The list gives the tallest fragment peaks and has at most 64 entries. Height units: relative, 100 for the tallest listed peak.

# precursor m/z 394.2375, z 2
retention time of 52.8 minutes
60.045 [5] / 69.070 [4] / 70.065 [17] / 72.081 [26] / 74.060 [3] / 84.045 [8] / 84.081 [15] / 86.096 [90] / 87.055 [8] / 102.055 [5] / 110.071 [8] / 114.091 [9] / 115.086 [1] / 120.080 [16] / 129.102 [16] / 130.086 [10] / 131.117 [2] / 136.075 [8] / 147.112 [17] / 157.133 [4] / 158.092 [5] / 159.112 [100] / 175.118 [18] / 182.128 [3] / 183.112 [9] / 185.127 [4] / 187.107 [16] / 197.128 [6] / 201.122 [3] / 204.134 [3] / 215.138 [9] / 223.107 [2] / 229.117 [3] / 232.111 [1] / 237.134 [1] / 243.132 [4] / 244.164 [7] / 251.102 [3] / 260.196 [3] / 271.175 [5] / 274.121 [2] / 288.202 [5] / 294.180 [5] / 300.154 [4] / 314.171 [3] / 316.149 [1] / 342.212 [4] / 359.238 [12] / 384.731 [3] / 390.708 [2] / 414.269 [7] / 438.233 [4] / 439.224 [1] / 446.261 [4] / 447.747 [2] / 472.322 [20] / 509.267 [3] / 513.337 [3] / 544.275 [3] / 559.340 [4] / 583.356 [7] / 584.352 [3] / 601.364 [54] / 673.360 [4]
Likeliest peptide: SVELAIR (near certain, 99%)
Modified residues: none; Chemical formula: C34H62N10O11; Calculated mass: 786.4600 Da; Backbone bonds with an ion: 5 of 6; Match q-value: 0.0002; Observed mass: 786.460 Da
Fragment annotation:
60.045 [5] <a1> / 69.070 [4] <?> / 70.065 [17] <?> / 72.081 [26] <Imm-V> / 74.060 [3] <?> / 84.045 [8] <Imm-E-H2O> / 84.081 [15] <?> / 86.096 [90] <Imm-L/I> / 87.055 [8] <?> / 102.055 [5] <Imm-E> / 110.071 [8] <?> / 114.091 [9] <?> / 115.086 [1] <?> / 120.080 [16] <?> / 129.102 [16] <?> / 130.086 [10] <?> / 131.117 [2] <?> / 136.075 [8] <?> / 147.112 [17] <?> / 157.133 [4] <int. LA-CO> / 158.092 [5] <y1-NH3> / 159.112 [100] <a2> / 175.118 [18] <y1> / 182.128 [3] <?> / 183.112 [9] <?> / 185.127 [4] <int. LA> / 187.107 [16] <b2> / 197.128 [6] <?> / 201.122 [3] <int. VE-CO> / 204.134 [3] <?> / 215.138 [9] <int. EL-CO> / 223.107 [2] <?> / 229.117 [3] <int. VE> / 232.111 [1] <?> / 237.134 [1] <?> / 243.132 [4] <int. EL> / 244.164 [7] <?> / 251.102 [3] <?> / 260.196 [3] <?> / 271.175 [5] <y2-NH3> / 274.121 [2] <?> / 288.202 [5] <y2> / 294.180 [5] <?> / 300.154 [4] <?> / 314.171 [3] <int. ELA> / 316.149 [1] <b3> / 342.212 [4] <y3-NH3> / 359.238 [12] <y3> / 384.731 [3] <?> / 390.708 [2] <?> / 414.269 [7] <?> / 438.233 [4] <?> / 439.224 [1] <?> / 446.261 [4] <?> / 447.747 [2] <?> / 472.322 [20] <y4> / 509.267 [3] <?> / 513.337 [3] <?> / 544.275 [3] <?> / 559.340 [4] <?> / 583.356 [7] <y5-H2O> / 584.352 [3] <?> / 601.364 [54] <y5> / 673.360 [4] <?>

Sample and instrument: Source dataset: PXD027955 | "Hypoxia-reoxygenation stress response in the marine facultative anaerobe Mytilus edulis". Origin (species): Mytilus edulis. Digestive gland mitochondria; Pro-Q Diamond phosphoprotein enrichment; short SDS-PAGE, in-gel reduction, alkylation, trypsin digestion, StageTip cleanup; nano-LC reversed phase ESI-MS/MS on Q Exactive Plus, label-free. Conditions of this sample: material: digestive gland mitochondria; extract: phosphoprotein enrichment; treatment: normoxic control. Enzyme: trypsin.